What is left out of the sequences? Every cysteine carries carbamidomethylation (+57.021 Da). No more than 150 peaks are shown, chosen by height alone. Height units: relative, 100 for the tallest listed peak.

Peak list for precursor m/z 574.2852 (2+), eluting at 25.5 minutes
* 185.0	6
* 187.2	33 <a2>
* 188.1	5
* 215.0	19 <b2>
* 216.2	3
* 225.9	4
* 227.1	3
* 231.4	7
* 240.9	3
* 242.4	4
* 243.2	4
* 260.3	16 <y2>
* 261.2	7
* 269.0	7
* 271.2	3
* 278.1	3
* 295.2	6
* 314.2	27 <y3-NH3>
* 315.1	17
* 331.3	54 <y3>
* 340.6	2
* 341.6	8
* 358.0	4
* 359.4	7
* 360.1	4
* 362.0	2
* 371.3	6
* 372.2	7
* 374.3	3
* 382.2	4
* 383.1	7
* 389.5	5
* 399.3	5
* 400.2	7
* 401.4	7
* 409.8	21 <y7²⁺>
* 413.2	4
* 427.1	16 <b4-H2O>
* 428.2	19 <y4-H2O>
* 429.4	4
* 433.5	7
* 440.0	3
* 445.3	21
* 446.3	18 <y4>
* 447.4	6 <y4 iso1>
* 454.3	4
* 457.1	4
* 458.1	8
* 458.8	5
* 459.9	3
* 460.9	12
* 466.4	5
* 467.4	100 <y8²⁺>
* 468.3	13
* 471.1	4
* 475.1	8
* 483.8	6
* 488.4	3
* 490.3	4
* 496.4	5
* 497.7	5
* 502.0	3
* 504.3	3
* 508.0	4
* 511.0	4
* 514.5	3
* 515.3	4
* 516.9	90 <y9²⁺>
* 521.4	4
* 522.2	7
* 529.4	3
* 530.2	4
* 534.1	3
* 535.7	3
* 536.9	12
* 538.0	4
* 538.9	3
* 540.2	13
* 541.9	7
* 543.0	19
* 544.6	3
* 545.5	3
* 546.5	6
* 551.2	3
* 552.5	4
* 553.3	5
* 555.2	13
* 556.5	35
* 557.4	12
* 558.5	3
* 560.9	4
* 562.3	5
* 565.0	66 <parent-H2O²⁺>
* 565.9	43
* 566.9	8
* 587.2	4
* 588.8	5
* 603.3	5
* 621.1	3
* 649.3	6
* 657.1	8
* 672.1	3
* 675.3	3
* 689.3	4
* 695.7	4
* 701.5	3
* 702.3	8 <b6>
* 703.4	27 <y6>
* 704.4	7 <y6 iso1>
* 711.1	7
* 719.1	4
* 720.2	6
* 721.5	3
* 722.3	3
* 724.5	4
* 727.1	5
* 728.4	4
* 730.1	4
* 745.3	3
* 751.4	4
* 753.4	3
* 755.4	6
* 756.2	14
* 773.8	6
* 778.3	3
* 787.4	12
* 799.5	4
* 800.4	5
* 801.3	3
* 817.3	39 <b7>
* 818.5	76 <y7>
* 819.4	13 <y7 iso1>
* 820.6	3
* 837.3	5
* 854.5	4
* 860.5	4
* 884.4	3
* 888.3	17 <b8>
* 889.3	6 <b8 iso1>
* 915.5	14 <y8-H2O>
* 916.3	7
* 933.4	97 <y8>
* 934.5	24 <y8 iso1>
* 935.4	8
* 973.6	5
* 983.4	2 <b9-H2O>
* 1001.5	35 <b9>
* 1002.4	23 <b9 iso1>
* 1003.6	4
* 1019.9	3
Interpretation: DVDDEKDAIK
Certainty: 0.99
Chemical formula: C47H78N12O21; Calculated mass: 1146.5404 Da; Bond coverage: 8 of 9; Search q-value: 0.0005; Measured neutral mass: 1146.556 Da; Order not fixed by the main ion series: E5-K6

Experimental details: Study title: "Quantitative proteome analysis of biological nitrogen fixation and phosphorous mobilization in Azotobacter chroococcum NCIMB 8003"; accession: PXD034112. Conditions of this sample: organism: Azotobacter chroococcum; strain: NCIMB 8003; material: cells. Enzyme used for proteolysis: trypsin. MS2 spectra: CID, acquired on Orbitrap Fusion. MS2 resolution: low (0.5 m/z tolerance).